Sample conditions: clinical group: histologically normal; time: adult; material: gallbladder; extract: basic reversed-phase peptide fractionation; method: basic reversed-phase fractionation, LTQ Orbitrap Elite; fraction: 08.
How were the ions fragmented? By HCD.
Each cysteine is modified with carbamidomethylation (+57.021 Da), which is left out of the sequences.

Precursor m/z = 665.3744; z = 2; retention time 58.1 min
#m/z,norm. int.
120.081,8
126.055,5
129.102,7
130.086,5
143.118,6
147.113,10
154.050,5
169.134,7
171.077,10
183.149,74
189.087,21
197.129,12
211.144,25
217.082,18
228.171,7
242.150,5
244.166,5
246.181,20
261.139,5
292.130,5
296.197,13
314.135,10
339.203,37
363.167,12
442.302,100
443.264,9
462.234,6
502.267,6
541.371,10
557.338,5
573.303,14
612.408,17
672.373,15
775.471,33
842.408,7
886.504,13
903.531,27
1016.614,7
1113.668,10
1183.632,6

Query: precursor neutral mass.
Neutral mass: 1328.734 Da; formula: (m/z − 1.00728) × 2.

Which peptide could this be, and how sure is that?
- SEPIQYAVPVVK (confidence 0.99)

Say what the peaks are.
442.302 y_4 | 183.149 internal PI-CO | 339.203 internal PIQ | 775.471 y_7 | 903.531 y_8 | 211.144 internal PI | 189.087 a_2 | 246.181 y_2 | 217.082 b_2 | 612.408 y_6 | 672.373 internal PIQYAV | 573.303 internal PIQYA | 296.197 internal VPV | 886.504 y_8-NH3 | 197.129 internal VP | 363.167 internal QYA | 147.113 y_1 | 541.371 y_5 | 1113.668 y_10 | 314.135 b_3 | 129.102 y_1-H2O | 169.134 internal VP-CO | 1016.614 y_9 | 228.171 y_2-H2O | 502.267 internal PIQY | 462.234 internal QYAV | 1183.632 b_11 | 242.150 internal IQ | 292.130 internal QY | 557.338 y_10^2+ | 130.086 y_1-NH3

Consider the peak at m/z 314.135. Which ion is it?
The identity of the m/z 314.135 peak is b_3: the first 3 residues (SEP), charge 1+.

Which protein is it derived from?
Unconventional myosin-Ic (MYO1C, O00159), residues 916 to 927.

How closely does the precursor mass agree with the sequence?
m/z calculated: 665.3743. Resulting error: +0.2 ppm.